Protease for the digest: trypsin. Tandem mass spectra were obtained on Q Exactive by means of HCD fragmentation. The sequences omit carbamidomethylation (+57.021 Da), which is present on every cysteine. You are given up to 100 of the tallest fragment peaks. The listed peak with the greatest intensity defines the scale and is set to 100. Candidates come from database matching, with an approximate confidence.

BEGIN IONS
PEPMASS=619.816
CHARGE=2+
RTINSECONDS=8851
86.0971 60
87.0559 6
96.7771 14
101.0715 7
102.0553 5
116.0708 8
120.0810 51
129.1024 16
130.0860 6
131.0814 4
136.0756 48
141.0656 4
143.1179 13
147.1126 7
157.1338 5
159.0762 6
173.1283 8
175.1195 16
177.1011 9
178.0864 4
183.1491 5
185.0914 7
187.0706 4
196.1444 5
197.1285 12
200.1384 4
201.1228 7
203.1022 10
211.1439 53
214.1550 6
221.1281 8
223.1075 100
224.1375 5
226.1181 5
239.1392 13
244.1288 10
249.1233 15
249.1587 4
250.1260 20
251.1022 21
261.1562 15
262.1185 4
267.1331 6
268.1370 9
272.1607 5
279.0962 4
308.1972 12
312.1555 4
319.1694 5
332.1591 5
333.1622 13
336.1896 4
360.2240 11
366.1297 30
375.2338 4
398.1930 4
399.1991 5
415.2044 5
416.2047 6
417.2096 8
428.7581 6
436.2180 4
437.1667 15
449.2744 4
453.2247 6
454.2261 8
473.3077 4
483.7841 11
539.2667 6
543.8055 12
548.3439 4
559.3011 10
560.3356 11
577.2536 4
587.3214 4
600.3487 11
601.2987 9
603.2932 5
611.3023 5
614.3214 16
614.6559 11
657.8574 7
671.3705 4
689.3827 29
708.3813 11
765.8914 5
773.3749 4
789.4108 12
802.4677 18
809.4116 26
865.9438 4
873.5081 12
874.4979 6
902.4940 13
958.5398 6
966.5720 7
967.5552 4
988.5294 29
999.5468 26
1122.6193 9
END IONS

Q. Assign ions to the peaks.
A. 147.1126: y1 | 261.1562: y2 | 360.2240: y3 | 473.3077: y4 | 560.3356: y5 | 689.3827: y6 | 802.4677: y7 | 873.5081: y8 | 988.5294: y9 | 251.1022: b2 | 366.1297: b3 | 437.1667: b4 | 129.1024: y1-H2O | 130.0860: y1-NH3 | 244.1288: y2-NH3 | 272.1607: y5-NH3++ | 671.3705: y6-H2O | 336.1896: y6-H2O++ | 223.1075: a2 | 611.3023: prec-NH3++ | 86.0971: immonium L/I | 87.0559: immonium N | 102.0553: immonium E | 136.0756: immonium Y

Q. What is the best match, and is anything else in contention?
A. SYDAIESLVNK
Est. probability: 0.99
Alternative assignments: -

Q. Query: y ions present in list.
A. y1, y2, y3, y4, y5, y6, y7, y8 and y9.